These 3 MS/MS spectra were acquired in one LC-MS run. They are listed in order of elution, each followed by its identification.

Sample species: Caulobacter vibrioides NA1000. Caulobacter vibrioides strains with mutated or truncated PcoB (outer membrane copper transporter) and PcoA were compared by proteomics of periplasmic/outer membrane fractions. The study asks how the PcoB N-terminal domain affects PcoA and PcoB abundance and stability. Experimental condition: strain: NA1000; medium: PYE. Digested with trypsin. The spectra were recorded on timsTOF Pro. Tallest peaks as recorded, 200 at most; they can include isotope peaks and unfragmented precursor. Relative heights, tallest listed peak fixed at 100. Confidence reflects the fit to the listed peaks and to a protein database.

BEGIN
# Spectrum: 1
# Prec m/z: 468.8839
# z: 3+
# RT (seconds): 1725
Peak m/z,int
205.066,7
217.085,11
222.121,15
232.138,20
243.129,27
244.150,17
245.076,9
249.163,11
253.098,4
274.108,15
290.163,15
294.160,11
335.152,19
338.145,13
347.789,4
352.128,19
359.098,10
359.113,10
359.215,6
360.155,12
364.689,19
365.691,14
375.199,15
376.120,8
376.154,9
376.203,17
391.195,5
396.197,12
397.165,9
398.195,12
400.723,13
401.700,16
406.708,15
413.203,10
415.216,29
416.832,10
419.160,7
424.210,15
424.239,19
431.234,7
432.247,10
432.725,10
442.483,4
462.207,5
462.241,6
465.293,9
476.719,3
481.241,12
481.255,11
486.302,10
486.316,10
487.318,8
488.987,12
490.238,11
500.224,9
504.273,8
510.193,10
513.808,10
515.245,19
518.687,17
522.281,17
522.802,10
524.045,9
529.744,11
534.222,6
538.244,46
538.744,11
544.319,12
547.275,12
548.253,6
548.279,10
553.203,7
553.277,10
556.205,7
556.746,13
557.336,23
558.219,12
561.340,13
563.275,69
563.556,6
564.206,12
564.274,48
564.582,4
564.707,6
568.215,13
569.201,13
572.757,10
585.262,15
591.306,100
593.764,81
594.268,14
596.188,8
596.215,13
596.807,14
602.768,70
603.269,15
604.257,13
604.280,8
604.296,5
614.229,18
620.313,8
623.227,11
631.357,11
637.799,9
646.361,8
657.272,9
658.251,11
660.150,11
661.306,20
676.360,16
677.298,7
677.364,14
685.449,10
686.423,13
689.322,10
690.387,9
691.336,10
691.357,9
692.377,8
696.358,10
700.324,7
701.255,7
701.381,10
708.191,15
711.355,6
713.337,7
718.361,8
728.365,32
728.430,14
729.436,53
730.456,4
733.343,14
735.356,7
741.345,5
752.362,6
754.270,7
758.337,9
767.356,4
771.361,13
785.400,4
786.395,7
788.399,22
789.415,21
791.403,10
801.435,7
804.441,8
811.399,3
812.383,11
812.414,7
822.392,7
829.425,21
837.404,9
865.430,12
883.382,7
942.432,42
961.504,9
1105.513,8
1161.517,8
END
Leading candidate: SLEDMTHSLSER 0.90
Peak identities: 391.195 is y3 | 504.273 is y4 | 591.306 is y5 | 728.365 is y6 | 364.689 is y6²⁺ | 829.425 is y7 | 415.216 is y7²⁺ | 538.244 is y9²⁺ | 602.768 is y10²⁺ | 711.355 is y6-NH3 | 811.399 is y7-H2O | 812.383 is y7-NH3 | 942.432 is y8-H2O | 529.744 is y9-NH3²⁺ | 593.764 is y10-H2O²⁺ | 558.219 is b5-H2O | 376.120 is int(EDM) | 538.744 is y9²⁺+i | 594.268 is y10-H2O²⁺+i | 603.269 is y10²⁺+i

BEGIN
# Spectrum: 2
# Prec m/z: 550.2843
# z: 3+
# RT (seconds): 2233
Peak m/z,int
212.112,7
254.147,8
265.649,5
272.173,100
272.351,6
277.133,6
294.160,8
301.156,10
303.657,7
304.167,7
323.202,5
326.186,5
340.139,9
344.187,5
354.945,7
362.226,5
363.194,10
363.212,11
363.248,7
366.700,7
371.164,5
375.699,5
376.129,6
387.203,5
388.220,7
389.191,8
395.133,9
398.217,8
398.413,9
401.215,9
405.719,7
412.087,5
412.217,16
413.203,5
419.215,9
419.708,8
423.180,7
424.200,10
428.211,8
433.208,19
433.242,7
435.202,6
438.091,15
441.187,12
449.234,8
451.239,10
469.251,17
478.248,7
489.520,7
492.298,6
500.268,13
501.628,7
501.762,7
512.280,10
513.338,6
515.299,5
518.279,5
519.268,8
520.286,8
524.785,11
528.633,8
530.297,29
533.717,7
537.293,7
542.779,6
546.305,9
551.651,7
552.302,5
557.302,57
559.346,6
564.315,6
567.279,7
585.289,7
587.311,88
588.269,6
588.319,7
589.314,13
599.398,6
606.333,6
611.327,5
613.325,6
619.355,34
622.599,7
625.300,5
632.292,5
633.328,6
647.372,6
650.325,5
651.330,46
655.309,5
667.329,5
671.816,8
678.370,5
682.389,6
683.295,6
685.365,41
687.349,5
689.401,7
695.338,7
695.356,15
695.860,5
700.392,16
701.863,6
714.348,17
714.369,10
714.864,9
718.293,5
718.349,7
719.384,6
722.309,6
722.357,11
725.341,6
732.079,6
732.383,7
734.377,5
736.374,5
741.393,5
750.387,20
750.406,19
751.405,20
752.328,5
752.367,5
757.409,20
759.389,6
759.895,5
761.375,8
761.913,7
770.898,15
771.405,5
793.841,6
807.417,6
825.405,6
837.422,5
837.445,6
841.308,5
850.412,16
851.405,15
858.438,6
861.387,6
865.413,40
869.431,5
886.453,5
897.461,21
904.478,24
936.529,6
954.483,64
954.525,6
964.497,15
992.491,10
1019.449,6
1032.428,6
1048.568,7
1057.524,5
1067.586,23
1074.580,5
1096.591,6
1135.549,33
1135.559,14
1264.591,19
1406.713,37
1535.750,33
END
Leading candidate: LEGDRFFVQGIDPR 0.98
Peak identities: 272.173 is y2 | 387.203 is y3 | 557.302 is y5 | 685.365 is y6 | 1406.713 is y12 | 1535.750 is y13 | 718.349 is b6 | 865.413 is b7 | 433.208 is b7²⁺ | 964.497 is b8 | 695.356 is y12-NH3²⁺ | 759.389 is y13-H2O²⁺ | 277.133 is b5-H2O²⁺ | 424.200 is b7-H2O²⁺ | 837.422 is a7 | 695.860 is y12-NH3²⁺+i | 759.895 is y13-H2O²⁺+i

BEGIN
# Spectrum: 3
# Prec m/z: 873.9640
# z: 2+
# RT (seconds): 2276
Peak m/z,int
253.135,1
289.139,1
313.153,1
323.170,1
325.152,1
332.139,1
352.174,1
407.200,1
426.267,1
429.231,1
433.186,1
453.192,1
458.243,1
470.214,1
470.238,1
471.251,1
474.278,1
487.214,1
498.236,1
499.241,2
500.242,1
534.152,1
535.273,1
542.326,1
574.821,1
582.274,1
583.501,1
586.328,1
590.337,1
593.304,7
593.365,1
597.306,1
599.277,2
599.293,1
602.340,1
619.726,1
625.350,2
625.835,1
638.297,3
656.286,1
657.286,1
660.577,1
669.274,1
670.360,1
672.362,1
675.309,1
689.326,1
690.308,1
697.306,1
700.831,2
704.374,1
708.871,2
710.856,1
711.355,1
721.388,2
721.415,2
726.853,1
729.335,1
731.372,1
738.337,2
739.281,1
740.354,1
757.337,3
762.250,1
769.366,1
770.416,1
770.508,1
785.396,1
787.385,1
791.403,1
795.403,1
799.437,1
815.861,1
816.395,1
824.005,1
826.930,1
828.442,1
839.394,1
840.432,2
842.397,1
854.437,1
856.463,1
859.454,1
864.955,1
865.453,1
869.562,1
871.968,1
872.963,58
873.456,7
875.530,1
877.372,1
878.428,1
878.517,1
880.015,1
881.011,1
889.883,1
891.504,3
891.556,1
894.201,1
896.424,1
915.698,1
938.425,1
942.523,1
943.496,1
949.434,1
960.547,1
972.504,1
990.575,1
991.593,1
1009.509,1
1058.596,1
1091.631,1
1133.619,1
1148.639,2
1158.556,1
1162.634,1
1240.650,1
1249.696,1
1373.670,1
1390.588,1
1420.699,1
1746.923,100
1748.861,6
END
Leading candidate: (-17.03)-QPAAFTGTVGIKPTYGR 0.90
Peak identities: 593.304 is y5 | 721.388 is y6 | 891.504 is y8 | 990.575 is y9 | 1091.631 is y10 | 1148.639 is y11 | 574.821 is y11²⁺ | 1249.696 is y12 | 625.350 is y12²⁺ | 498.236 is b5 | 599.277 is b6 | 757.337 is b8 | 704.374 is y6-NH3 | 638.297 is b7-H2O | 839.394 is b9-NH3 | 896.424 is b10-NH3 | 1009.509 is b11-NH3 | 470.238 is a5 | 864.955 is prec-H2O²⁺ | 865.453 is prec-NH3²⁺